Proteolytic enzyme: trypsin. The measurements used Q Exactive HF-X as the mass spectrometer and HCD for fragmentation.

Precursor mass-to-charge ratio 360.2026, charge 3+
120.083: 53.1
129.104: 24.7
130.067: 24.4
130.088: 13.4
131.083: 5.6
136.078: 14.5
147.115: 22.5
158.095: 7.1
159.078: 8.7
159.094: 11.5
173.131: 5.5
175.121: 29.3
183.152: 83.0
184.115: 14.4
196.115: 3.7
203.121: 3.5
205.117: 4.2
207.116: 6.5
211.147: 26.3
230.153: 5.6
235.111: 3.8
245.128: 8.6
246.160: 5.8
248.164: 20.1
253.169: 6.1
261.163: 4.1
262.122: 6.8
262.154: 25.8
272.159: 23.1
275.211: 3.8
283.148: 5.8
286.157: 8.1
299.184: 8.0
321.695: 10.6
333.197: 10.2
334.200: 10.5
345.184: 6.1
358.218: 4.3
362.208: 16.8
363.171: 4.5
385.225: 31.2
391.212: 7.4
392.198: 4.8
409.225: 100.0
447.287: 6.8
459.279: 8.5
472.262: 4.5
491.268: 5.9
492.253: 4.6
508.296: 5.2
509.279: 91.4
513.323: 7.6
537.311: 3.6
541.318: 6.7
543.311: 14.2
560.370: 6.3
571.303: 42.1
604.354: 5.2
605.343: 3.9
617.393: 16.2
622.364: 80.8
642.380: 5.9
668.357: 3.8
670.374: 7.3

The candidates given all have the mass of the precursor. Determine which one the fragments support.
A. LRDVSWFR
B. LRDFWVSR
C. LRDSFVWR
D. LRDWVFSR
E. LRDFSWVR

D
Matched fragment ions of the b and y series: 2 for A, 4 for B, 2 for C, 9 for D and 2 for E.

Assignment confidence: secure, 99%
Fragment annotation: {"175.12": "y1", "262.15": "y2", "409.23": "y3", "205.12": "y3++", "508.30": "y4", "385.23": "b3", "571.30": "b4", "286.16": "b4++", "670.37": "b5", "158.10": "y1-NH3", "245.13": "y2-NH3", "391.21": "y3-H2O", "392.20": "y3-NH3", "491.27": "y4-NH3", "253.17": "b2-NH3", "543.31": "a4", "642.38": "a5", "120.08": "immonium F", "159.09": "immonium W"}